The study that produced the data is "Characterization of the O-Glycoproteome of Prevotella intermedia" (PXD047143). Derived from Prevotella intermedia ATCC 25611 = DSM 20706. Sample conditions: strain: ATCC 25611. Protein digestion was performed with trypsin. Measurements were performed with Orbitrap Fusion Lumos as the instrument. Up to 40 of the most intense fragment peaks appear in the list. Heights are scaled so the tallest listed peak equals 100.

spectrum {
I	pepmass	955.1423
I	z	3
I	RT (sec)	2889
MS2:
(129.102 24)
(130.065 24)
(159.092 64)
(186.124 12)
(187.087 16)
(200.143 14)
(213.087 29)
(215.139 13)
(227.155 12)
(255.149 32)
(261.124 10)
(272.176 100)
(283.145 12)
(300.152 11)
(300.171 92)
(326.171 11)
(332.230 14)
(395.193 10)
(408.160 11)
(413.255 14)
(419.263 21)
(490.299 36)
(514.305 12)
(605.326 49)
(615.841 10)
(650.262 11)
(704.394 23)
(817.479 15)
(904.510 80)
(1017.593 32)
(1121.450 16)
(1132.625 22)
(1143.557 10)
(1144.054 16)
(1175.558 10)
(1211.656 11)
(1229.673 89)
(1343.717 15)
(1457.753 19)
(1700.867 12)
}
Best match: WLLTPYM(ox)GNAGWNNPDISLVDASGKK
Match confidence: almost certain
Elemental formula: C129H195N33O39S
Calculated monoisotopic mass: 2862.4011 Da
Error: +1.4 ppm
Explained intensity: 85%
Cleavages seen: 16 of 25
Interpreted peaks:
129.102 → y(1)-H2O
159.092 → imm(W)
186.124 → GK internal
213.087 → PD internal
215.139 → LT internal
261.124 → PY internal
272.176 → a(2)
300.171 → b(2)
326.171 → PDI internal
332.230 → y(3)
408.160 → PYM(ox) internal
413.255 → b(3)
419.263 → y(4)
490.299 → y(5)
514.305 → b(4)
605.326 → y(6)
650.262 → PYM(ox)GNA internal
704.394 → y(7)
817.479 → y(8)
904.510 → y(9)
1017.593 → y(10)
1132.625 → y(11)
1143.557 → y(22)-CH4SO++
1144.054 → y(22)-CH4SO++ 13C
1175.558 → y(22)++
1211.656 → y(12)-H2O
1229.673 → y(12)
1343.717 → y(13)
1457.753 → y(14)
1700.867 → y(16)